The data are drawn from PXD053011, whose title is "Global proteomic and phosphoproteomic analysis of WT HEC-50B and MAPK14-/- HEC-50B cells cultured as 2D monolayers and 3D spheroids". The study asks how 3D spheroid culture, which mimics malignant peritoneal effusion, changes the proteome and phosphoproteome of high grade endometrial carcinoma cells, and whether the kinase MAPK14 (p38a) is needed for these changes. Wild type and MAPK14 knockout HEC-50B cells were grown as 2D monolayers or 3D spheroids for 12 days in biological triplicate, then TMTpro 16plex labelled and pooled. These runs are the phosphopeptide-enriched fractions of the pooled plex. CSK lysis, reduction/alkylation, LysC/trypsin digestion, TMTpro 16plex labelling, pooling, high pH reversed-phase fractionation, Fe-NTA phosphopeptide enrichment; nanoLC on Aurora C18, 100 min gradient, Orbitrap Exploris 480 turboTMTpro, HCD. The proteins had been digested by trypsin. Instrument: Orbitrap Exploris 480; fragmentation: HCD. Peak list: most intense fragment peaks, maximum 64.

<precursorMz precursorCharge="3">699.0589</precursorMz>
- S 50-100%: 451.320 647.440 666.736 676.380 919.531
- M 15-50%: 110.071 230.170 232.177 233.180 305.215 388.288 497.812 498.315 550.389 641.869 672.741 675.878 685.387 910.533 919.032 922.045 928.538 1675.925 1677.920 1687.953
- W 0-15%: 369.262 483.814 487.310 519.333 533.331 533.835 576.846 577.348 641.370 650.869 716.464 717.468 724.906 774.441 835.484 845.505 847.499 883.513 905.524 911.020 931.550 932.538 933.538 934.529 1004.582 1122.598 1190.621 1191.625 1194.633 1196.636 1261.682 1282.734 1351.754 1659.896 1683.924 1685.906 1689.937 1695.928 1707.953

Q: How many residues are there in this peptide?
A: 10 residues.

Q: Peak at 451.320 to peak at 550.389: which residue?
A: The observed gap, 99.069, agrees with the residue mass of valine (V), 99.068.

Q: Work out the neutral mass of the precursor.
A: 2094.155 Da, calculated as (m/z − 1.00728) × 3.

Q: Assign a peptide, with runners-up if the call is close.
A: [TMTpro]-K[TMTpro]QEASES[Phospho]PVK[TMTpro]
Chance of being right: 99%

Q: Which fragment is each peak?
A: 305.215 (tag ion), 369.262 (b1^2), 451.320 (y1), 497.812 (b3^2), 498.315 (b3^2 iso1), 533.331 (b4^2), 533.835 (b4^2 iso1), 550.389 (y2), 576.846 (b5^2), 577.348 (b5^2 iso1), 641.370 (b6^2), 647.440 (y3), 675.878 (b7-H3PO4^2), 716.464 (y4-H3PO4), 845.505 (y5-H3PO4), 932.538 (y6-H3PO4)